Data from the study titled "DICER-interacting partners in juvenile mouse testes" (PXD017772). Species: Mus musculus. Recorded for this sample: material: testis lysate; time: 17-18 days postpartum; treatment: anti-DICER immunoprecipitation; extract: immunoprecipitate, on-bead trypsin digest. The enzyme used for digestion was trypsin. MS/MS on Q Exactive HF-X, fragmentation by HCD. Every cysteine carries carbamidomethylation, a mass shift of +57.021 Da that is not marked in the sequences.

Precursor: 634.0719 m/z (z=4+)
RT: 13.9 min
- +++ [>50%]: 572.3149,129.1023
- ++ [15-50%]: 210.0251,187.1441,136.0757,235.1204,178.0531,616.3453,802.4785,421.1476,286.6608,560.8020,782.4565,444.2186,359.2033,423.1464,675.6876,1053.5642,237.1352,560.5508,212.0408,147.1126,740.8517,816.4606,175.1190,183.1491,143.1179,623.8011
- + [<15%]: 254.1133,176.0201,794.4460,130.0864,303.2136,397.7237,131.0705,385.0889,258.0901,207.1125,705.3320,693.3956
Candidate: HPSLSPNGKAPCYAPSSPLPGDRK - very likely
Modified residues: only the fixed ones
Molecular formula: C110H173N33O34S
Calculated monoisotopic mass: 2532.2543 Da
Error: +1.6 ppm
Cleavages seen: 8 of 23
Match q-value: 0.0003
Source protein: 5-azacytidine-induced protein 2 (Azi2, Q9QYP6)
Position in protein: 298-321
Species: Mus musculus
Order taken from the database: H1-P2, S3-C12, P15-S17, P18-L19, P20-D22
Peak annotations:
| m/z | ion |
|---|---|
| 129.1023 | y1-H2O |
| 130.0864 | y1-NH3 |
| 136.0757 | Imm-Y |
| 147.1126 | y1 |
| 235.1204 | b2 |
| 286.6608 | y5(2+) |
| 303.2136 | y2 |
| 572.3149 | y5 |
| 623.8011 | b12(2+) |
| 705.3320 | b13(2+) |
| 740.8517 | b14(2+) |
| 782.4565 | y7 |
| 1053.5642 | y10 |